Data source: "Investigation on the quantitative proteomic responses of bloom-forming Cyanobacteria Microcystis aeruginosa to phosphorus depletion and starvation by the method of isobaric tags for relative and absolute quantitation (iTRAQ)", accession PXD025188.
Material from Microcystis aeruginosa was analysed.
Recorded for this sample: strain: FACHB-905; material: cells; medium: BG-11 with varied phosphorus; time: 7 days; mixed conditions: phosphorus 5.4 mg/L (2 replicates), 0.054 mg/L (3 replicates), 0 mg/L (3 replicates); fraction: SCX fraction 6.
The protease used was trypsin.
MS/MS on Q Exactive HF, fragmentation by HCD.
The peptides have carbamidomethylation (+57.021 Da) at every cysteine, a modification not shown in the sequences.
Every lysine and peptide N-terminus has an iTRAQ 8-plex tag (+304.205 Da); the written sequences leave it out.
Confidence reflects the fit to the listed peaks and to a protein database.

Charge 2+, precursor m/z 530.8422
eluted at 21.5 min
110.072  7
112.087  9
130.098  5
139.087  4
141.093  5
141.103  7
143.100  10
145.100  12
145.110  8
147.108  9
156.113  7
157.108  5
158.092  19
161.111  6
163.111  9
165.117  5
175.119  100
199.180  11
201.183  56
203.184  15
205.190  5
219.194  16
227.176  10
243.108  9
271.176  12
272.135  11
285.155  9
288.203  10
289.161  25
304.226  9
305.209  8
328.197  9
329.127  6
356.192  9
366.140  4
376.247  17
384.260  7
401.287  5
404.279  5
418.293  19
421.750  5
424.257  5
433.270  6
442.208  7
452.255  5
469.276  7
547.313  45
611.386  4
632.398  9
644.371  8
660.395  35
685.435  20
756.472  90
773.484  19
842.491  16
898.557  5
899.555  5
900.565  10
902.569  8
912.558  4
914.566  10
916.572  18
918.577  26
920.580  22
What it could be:
1. AGNILIR (confidence 99%)
Formula: C40[13C]7H85N14[15N]O12; Monoisotopic mass: 1059.6707 Da; Precursor error: -0.8 ppm; Intensity explained: 36%; Bonds covered: 6 of 6; Protein match: Large ribosomal subunit protein bL27 (rpmA, B0JQG5); Protein's organism: Microcystis aeruginosa; Residues whose order the peaks leave open: none
Peak annotations: y1 +R at 175.119; y2 +I at 288.203; y3 +L at 401.287; y6 +GNI at 685.435; b1 +A at 376.247; b2 +G at 433.270; b3 +N at 547.313; b4 +I at 660.395; b5 +L at 773.484; y1-H2O at 157.108; y1-NH3 at 158.092; y2-NH3 at 271.176; y3-NH3 at 384.260; y5-NH3 at 611.386; internal-GNI at 285.155; immonium R-NH3 at 112.087